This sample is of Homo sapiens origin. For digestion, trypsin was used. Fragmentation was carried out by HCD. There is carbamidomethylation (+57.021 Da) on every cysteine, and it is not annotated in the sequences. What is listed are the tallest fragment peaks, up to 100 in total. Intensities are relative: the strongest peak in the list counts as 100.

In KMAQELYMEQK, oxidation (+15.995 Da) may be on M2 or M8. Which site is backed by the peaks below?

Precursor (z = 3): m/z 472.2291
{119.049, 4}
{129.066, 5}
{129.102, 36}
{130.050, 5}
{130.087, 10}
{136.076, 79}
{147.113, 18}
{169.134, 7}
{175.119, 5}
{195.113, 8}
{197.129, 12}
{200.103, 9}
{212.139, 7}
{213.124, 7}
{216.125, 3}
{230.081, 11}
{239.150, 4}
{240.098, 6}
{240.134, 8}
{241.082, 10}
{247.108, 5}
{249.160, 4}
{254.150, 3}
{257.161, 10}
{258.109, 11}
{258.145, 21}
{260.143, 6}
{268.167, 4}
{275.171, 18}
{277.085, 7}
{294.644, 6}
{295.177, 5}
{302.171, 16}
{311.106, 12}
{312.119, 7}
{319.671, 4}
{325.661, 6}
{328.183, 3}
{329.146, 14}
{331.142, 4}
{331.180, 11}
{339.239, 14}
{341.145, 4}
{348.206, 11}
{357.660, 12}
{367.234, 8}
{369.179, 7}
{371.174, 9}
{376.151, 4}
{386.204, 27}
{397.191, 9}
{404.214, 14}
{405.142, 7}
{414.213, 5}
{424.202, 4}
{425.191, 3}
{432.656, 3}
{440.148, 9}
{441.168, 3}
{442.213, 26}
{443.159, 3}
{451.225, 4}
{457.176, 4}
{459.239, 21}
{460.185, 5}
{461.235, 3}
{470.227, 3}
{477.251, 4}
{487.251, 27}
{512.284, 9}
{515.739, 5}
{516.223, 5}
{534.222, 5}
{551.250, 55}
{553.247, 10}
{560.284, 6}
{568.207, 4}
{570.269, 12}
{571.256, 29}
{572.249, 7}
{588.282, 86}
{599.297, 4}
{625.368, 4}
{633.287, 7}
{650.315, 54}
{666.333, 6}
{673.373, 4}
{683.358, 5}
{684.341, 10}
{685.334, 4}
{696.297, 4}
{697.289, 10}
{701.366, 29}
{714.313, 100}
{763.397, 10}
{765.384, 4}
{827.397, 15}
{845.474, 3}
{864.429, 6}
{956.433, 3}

Result: site M8, KMAQELYM[+15.9949]EQK. Take y4 at 551.250, b5 at 588.282 and y5 at 714.313: this evidence fits M8 and not M2.

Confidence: 0.99
Identified fragments:
129.102 → y1-H2O
130.087 → y1-NH3
136.076 → imm(Y)
147.113 → y1
200.103 → AQ internal
240.098 → QE-H2O internal
257.161 → y2-H2O
258.109 → QE internal
258.145 → y2-NH3
260.143 → b2
275.171 → y2
277.085 → M[+15.9949]E internal
294.644 → b5 2+
311.106 → YM[+15.9949] internal
325.661 → y5-CH4SO 2+
329.146 → AQE internal
331.142 → MAQ internal
331.180 → b3
357.660 → y5 2+
386.204 → y3-H2O
404.214 → y3
405.142 → M[+15.9949]EQ internal
424.202 → b7-NH3 2+
440.148 → YM[+15.9949]E internal
442.213 → b4-NH3
459.239 → b4
460.185 → MAQE internal
487.251 → y4-CH4SO
534.222 → y4-NH3
551.250 → y4
560.284 → a5
568.207 → YM[+15.9949]EQ internal
570.269 → b5-H2O
571.256 → b5-NH3
588.282 → b5
650.315 → y5-CH4SO
673.373 → a6
683.358 → b6-H2O
684.341 → b6-NH3
696.297 → y5-H2O
697.289 → y5-NH3
701.366 → b6
714.313 → y5
763.397 → y6-CH4SO
827.397 → y6
864.429 → b7
956.433 → y7